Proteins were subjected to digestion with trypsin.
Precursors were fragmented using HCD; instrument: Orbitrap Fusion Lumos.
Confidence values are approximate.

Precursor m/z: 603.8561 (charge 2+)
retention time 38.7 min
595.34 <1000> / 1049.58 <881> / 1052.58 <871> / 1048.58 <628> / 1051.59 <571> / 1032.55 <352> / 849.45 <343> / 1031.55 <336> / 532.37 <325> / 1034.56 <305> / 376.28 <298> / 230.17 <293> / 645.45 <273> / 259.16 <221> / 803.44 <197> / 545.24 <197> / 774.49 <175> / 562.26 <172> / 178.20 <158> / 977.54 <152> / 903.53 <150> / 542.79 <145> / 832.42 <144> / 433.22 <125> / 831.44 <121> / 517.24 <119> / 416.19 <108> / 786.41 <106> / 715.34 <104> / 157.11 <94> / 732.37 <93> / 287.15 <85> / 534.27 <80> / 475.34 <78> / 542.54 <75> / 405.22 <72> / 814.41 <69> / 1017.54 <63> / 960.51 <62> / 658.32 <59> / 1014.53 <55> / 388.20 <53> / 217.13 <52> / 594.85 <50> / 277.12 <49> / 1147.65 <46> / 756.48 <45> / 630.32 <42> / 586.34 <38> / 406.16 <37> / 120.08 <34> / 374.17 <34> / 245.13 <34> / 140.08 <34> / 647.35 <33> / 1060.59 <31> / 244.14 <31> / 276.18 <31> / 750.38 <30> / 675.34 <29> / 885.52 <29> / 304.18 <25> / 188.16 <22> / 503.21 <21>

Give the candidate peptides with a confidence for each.
- RFEELGVK[TMT6plex] - 0.99

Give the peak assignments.
120.08 = F immonium | 230.17 = tag ion | 276.18 = a2 | 287.15 = b2-NH3 | 304.18 = b2 | 376.28 = y1 | 405.22 = a3 | 406.16 = FEE internal | 416.19 = b3-NH3 | 433.22 = b3 | 475.34 = y2 | 532.37 = y3 | 534.27 = a4 | 545.24 = b4-NH3 | 562.26 = b4 | 594.85 = precursor-H2O++ | 595.34 = precursor-NH3++ | 645.45 = y4 | 647.35 = a5 | 658.32 = b5-NH3 | 675.34 = b5 | 715.34 = b6-NH3 | 732.37 = b6 | 756.48 = y5-H2O | 774.49 = y5 | 803.44 = a7 | 814.41 = b7-NH3 | 831.44 = b7 | 885.52 = y6-H2O | 903.53 = y6

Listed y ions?
y1, y2, y3, y4, y5 and y6.

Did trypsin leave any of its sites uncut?
1, namely after R1.

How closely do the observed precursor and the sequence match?
+0.4 ppm, based on a calculated m/z of 603.8558.